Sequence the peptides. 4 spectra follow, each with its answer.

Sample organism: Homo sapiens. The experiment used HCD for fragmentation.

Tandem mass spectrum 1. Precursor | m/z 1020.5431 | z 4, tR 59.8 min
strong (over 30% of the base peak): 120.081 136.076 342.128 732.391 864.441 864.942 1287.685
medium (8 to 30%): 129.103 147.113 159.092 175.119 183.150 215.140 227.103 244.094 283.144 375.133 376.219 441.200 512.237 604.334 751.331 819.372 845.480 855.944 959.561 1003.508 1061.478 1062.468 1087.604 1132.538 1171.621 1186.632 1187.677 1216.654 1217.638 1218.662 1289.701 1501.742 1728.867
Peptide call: [+42.0106]-QEVRKENPLQFKFRAKFYPEDVAEELIQDITQK
Chance of being right: 0.90
Theoretical neutral mass: 4078.1164 Da | Bonds covered: 10 of 32 | Protein: Ezrin (EZR, P15311) | Residues whose order the peaks leave open: Q1-Y18, P19-E20, D21-V22, E25-L26, D29-I30, T31-Q32
Explained peaks:
- immonium F, 120.08
- y1-H2O, 129.10
- immonium Y, 136.08
- y1, 147.11
- int PED, 342.13
- y3, 376.22
- int PEDV, 441.20
- int PEDVA, 512.24
- y5, 604.33
- y6, 732.39
- y7, 845.48
- y15++, 864.44
- y15++ isotope, 864.94
- y9, 1087.60
- y10, 1216.65
- y11, 1287.69
- b20++, 1289.70

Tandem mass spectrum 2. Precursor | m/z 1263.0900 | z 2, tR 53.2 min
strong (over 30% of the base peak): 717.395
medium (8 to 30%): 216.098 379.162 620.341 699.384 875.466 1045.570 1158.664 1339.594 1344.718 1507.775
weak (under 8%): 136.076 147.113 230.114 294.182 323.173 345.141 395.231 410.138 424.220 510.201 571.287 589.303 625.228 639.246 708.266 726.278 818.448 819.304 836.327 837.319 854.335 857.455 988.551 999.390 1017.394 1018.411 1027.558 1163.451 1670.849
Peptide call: TNYMDTQYYGEIGIGTPPQTFK picked at isotope +1
Chance of being right: 0.90
Theoretical neutral mass: 2523.1628 Da | Bonds covered: 18 of 21 | Protein: Renin (REN, P00797) | Residues whose order the peaks leave open: T1-N2, G10-E11, P18-Q19
Explained peaks:
- immonium Y, 136.08
- y1, 147.11
- b2, 216.10
- int TQ, 230.11
- y2, 294.18
- int PPQ, 323.17
- int DTQ, 345.14
- b3, 379.16
- y3, 395.23
- int YMD, 410.14
- int TPPQ, 424.22
- b4, 510.20
- int PPQTF, 571.29
- y5, 620.34
- b5, 625.23
- y6-H2O, 699.38
- b6-H2O, 708.27
- y6, 717.40
- b6, 726.28
- y7, 818.45
- b7-H2O, 836.33
- b7-NH3, 837.32
- b7, 854.34
- y8-H2O, 857.46
- y8, 875.47
- y9, 988.55
- b8-H2O, 999.39
- b8, 1017.39
- y10-H2O, 1027.56
- y10, 1045.57
- y11, 1158.66
- b9-NH3, 1163.45
- y13, 1344.72
- y14, 1507.78
- y15, 1670.85

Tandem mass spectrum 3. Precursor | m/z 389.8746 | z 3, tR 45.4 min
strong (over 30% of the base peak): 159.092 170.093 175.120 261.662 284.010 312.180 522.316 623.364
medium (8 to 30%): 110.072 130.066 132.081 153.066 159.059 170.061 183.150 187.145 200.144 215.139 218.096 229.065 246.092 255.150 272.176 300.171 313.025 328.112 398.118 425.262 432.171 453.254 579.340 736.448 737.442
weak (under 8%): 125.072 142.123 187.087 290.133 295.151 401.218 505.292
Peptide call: NMWLTPLHR
Chance of being right: 0.99
Theoretical neutral mass: 1166.6019 Da | Bonds covered: 7 of 8 | Protein: Serine/threonine-protein phosphatase 6 regulatory ankyrin repeat subunit B (ANKRD44, Q8N8A2) | Residues whose order the peaks leave open: N1-M2
Explained peaks:
- immonium H, 110.07
- immonium W, 159.09
- y1, 175.12
- int LT-CO, 187.15
- int LT, 215.14
- a2, 218.10
- b2-NH3, 229.07
- b2, 246.09
- y4++, 261.66
- int WL-CO, 272.18
- y2-NH3, 295.15
- int WL, 300.17
- y2, 312.18
- int WLT, 401.22
- y3, 425.26
- b3, 432.17
- y7-NH3++, 453.25
- y4-NH3, 505.29
- y4, 522.32
- y5, 623.36
- y6, 736.45

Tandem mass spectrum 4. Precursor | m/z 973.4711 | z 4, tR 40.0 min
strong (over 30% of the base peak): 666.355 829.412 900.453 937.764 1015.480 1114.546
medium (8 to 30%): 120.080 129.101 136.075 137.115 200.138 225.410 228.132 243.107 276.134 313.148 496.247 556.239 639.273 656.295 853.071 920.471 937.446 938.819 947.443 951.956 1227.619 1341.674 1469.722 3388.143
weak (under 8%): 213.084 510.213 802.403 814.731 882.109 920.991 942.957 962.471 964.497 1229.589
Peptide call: [+43.0058]-M[+15.9949]QTNQTPPTYNKTNKFTYGFQNIVDAYGIGTYR
Chance of being right: 0.90
Theoretical neutral mass: 3889.8370 Da | Bonds covered: 9 of 32 | Protein: V-type proton ATPase 116 kDa subunit a 1 (ATP6V0A1, Q93050) | Residues whose order the peaks leave open: M1-F20, G28-I29, G30-R33
Explained peaks:
- immonium F, 120.08
- immonium Y, 136.08
- int NI-CO, 200.14
- int NI, 228.13
- int NQ, 243.11
- int FQ, 276.13
- y4, 496.25
- y6, 666.36
- y7, 829.41
- y8, 900.45
- y9, 1015.48
- y10, 1114.55
- y11, 1227.62
- y12, 1341.67
- y13, 1469.72